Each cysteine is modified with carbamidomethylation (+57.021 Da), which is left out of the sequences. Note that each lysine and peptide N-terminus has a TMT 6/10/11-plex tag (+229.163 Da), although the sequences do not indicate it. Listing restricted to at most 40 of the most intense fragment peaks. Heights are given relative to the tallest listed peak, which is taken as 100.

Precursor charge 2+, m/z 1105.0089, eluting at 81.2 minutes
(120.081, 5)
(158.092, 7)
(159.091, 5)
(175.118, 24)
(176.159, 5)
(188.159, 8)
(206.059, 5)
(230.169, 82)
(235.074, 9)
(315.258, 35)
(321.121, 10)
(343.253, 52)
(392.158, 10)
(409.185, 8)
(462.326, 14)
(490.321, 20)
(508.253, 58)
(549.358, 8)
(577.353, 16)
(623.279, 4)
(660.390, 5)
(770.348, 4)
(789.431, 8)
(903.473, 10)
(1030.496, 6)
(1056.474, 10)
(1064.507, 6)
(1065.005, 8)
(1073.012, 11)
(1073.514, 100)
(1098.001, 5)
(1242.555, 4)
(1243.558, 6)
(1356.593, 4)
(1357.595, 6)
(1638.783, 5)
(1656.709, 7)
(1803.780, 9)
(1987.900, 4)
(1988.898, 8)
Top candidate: LFSM[+15.9949]ENWGGATFDVAM[+31.9898]R (probable, 90%)
PTMs: oxidation on M4 and dioxidation on M16
Chemical formula: C94[13C]4H146N23[15N]O30S2
Calculated monoisotopic mass: 2208.0183 Da
Precursor error: -6.8 ppm
Matched intensity: 71%
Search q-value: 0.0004
Observed mass: 2208.003 Da
Ion assignments:
(120.081, 5) "immonium F"
(158.092, 7) "y1-NH3"
(159.091, 5) "immonium W"
(175.118, 24) "y1"
(176.159, 5) "?"
(188.159, 8) "?"
(206.059, 5) "?"
(230.169, 82) "tag ion"
(235.074, 9) "int. SM[+15.9949]"
(315.258, 35) "a1"
(321.121, 10) "y2-NH3"
(343.253, 52) "b1"
(392.158, 10) "y3-NH3"
(409.185, 8) "y3"
(462.326, 14) "a2"
(490.321, 20) "b2"
(508.253, 58) "y4"
(549.358, 8) "a3"
(577.353, 16) "b3"
(623.279, 4) "y5"
(660.390, 5) "b4-CH4SO"
(770.348, 4) "y6"
(789.431, 8) "b5-CH4SO"
(903.473, 10) "b6-CH4SO"
(1030.496, 6) "?"
(1056.474, 10) "y10"
(1064.507, 6) "?"
(1065.005, 8) "?"
(1073.012, 11) "p-CH4SO++"
(1073.514, 100) "?"
(1098.001, 5) "?"
(1242.555, 4) "y11"
(1243.558, 6) "y11 isotope"
(1356.593, 4) "y12"
(1357.595, 6) "y12 isotope"
(1638.783, 5) "?"
(1656.709, 7) "?"
(1803.780, 9) "?"
(1987.900, 4) "?"
(1988.898, 8) "?"

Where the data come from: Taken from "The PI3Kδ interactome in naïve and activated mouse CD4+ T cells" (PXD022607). Organism(s): Mus musculus. Conditions of this sample: material: CD4+ T cell blasts; extract: streptavidin affinity purification; mixed: p110δ-AviTag vs control pull-down, unstimulated vs TCR-stimulated. The protease used was trypsin. Mass spectrometer: Q Exactive Plus. Fragmentation method: HCD.